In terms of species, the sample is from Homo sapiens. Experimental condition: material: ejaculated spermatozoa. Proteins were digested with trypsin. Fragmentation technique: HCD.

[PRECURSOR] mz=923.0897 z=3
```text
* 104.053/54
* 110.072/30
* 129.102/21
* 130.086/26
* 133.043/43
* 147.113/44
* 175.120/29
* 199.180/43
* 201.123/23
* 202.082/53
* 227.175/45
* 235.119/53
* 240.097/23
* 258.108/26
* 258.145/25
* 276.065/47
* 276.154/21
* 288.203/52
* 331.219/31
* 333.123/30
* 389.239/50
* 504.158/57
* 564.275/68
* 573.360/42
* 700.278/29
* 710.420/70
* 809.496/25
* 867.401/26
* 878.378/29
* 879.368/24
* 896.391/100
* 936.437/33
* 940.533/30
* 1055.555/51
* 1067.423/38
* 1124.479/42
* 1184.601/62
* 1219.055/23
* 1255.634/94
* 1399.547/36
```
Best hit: NSMPHTLDPMC(+57.02)DIAEDMVHAILEK
Posterior probability: 0.99
Not ruled out: none
Chemical formula: C116H187N31O39S4 | Backbone bonds with an ion: 15 of 23 | Species: Homo sapiens | Measured neutral mass: 2766.247 Da | Stretches of unproven order: N1-S2, P4-D8, P9-M10, C11-D12, A20-I21
Fragment ions: 104.053 -> M immonium, 110.072 -> H immonium, 129.102 -> y1-H2O, 130.086 -> y1-NH3, 133.043 -> C(cam) immonium, 147.113 -> y1, 199.180 -> internal-IL-CO, 202.082 -> b2, 227.175 -> internal-IL, 235.119 -> internal-PH, 258.145 -> y2-H2O, 276.065 -> internal-C(+57.02)D, 276.154 -> y2, 333.123 -> b3, 389.239 -> y3, 504.158 -> internal-DPMC(+57.02), 564.275 -> internal-PHTLD, 573.360 -> y5, 700.278 -> b12^2, 710.420 -> y6, 809.496 -> y7, 878.378 -> b8-H2O, 879.368 -> b8-NH3, 896.391 -> b8, 936.437 -> y16^2, 940.533 -> y8, 1055.555 -> y9, 1124.479 -> b10, 1184.601 -> y10, 1255.634 -> y11, 1399.547 -> b12